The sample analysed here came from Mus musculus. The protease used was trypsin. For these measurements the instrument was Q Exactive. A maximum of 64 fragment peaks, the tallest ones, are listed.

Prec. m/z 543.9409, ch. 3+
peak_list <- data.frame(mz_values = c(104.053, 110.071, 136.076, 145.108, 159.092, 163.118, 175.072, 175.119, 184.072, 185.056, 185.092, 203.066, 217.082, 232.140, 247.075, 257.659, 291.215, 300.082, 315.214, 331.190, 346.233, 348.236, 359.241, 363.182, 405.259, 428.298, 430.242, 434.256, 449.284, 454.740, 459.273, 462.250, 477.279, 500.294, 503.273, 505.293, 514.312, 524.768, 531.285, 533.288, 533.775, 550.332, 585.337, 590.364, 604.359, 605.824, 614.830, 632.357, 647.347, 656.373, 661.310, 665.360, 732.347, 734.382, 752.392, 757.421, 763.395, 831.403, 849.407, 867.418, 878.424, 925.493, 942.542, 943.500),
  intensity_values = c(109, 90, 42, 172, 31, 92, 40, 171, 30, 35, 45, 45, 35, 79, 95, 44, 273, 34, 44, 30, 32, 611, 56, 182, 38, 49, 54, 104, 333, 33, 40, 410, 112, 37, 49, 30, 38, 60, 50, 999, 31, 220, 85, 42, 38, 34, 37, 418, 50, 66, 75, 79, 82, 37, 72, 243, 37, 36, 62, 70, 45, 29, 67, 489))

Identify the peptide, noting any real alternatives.
[iTRAQ4plex]-SMVAVMDSDTTGK[iTRAQ4plex] - 0.99

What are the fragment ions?
291.22 [y1]; 348.24 [y2]; 449.28 [y3]; 550.33 [y4]; 665.36 [y5]; 752.39 [y6]; 867.42 [y7]; 232.14 [b1]; 363.18 [b2]; 462.25 [b3]; 533.29 [b4]; 632.36 [b5]; 763.40 [b6]; 878.42 [b7]; 647.35 [y5-H2O]; 734.38 [y6-H2O]; 849.41 [y7-H2O]; 434.26 [a3]; 505.29 [a4]; 604.36 [a5]; 175.07 [internal-DS-CO]; 185.06 [internal-DS-H2O]; 203.07 [internal-DS]; 217.08 [internal-DT]; 247.08 [internal-MD]; 104.05 [M immonium]; 145.11 [cleaved tag]

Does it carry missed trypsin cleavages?
No.

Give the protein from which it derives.
Calpain small subunit 1 (Capns1, O88456), residues 146 to 158.

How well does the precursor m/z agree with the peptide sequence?
The mass error is +0.9 ppm, as the calculated m/z is 543.9404.